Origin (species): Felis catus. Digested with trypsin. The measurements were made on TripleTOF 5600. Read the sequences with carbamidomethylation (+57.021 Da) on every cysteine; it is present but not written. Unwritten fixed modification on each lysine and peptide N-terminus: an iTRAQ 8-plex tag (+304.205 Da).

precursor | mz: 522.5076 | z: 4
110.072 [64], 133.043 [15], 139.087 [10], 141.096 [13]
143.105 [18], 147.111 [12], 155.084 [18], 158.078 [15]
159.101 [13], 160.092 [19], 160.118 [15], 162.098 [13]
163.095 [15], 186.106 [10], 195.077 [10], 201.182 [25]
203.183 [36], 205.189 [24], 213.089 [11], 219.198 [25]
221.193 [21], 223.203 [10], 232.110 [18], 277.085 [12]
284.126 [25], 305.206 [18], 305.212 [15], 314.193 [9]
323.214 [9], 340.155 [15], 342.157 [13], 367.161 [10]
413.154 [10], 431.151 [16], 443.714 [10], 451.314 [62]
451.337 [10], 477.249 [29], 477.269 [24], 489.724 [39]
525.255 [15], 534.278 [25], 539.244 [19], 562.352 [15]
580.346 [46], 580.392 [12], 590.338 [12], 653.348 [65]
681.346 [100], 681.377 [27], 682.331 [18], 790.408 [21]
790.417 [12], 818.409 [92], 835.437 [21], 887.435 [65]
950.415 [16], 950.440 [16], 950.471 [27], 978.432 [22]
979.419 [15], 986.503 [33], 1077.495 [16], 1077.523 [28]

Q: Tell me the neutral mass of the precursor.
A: It comes to 2086.001 Da, via (m/z − 1.00728) × 4.

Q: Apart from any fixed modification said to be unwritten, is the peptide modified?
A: Reportable modification: yes; oxidation on M11.

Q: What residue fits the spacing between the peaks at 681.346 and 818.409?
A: It works out to 137.063, which fits histidine (H) (residue mass 137.059).

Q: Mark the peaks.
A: 110.072 -> Imm-H | 133.043 -> Imm-C(cam) | 305.212 -> cleaved tag | 342.157 -> internal GFH | 451.314 -> y1+ | 477.269 -> b2+ | 489.724 -> b6++ | 534.278 -> b3+ | 562.352 -> y2-H2O+ | 681.346 -> b4+ | 790.408 -> a5+ | 818.409 -> b5+ | 950.440 -> a6+ | 978.432 -> b6+ | 1077.523 -> b7+

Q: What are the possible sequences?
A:
1. GDGFHCVPGEM(ox)EK	very high, 98%

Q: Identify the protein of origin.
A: Nidogen 1 (NID1, A0ABI7YTU5), residues 834 to 846.

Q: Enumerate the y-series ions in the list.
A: y1.